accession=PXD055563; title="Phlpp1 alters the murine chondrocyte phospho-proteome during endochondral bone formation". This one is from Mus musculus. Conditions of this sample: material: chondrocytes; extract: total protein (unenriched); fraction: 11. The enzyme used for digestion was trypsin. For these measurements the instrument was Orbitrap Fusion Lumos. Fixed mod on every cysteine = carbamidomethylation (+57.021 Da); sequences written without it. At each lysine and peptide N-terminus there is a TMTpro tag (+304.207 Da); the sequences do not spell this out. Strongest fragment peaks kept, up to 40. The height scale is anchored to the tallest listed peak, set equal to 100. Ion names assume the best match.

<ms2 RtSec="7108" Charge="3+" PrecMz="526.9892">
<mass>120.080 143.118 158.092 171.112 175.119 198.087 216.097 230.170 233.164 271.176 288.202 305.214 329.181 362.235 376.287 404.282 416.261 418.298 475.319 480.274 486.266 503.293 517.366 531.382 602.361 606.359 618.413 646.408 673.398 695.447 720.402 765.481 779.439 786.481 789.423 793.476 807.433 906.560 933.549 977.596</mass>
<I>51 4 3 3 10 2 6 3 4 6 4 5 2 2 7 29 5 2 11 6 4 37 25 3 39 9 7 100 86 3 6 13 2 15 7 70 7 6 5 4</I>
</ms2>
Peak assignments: 175.119 [y1 +R] | 288.202 [y2 +L] | 416.261 [y3 +Q] | 503.293 [y4 +S] | 602.361 [y5 +V] | 673.398 [y6 +A] | 786.481 [y7 +I] | 933.549 [y8 +F] | 404.282 [b1 +V] | 517.366 [b2 +L] | 646.408 [b3 +E] | 793.476 [b4 +F] | 906.560 [b5 +I] | 977.596 [b6 +A] | 158.092 [y1-NH3] | 271.176 [y2-NH3] | 486.266 [y4-NH3] | 376.287 [a1] | 618.413 [a3] | 765.481 [a4] | 143.118 [internal-AV-CO] | 171.112 [internal-AV] | 198.087 [internal-SQ-H2O] | 216.097 [internal-SQ] | 329.181 [internal-SQL] | 120.080 [imm. F] | 305.214 [tag ion]
Assignment: VLEFIAVSQLR, probability 99%
Calculated monoisotopic mass: 1577.9466 Da
Precursor error: -0.5 ppm
Matched intensity: 89%
Protein match: Lon protease homolog, mitochondrial (Lonp1, Q8CGK3)
Protein positions: 490-500
Taxon: Mus musculus
Precursor neutral mass: 1577.946 Da
Order taken from the database: none